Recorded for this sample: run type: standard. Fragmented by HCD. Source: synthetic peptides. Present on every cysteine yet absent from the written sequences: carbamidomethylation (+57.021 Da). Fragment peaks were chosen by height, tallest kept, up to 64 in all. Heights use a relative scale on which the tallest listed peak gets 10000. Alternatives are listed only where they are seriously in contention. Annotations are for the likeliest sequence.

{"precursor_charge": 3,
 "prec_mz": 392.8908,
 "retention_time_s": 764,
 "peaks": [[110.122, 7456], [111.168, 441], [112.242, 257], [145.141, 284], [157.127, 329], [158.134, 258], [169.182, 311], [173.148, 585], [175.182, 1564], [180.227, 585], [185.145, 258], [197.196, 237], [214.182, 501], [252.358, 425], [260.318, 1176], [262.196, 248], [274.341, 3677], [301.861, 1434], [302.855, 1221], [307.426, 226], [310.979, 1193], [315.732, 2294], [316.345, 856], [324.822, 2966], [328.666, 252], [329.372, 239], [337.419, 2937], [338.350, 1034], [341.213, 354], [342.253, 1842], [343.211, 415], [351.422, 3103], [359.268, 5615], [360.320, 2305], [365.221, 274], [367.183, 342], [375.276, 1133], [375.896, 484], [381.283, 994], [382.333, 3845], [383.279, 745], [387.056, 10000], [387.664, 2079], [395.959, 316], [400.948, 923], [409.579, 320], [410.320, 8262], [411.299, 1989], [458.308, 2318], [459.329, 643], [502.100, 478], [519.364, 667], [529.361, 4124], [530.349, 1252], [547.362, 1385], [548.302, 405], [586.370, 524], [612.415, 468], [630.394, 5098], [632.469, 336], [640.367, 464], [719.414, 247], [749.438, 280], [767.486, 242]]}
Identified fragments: none
Call: unassigned
Neutral mass: 1175.651 Da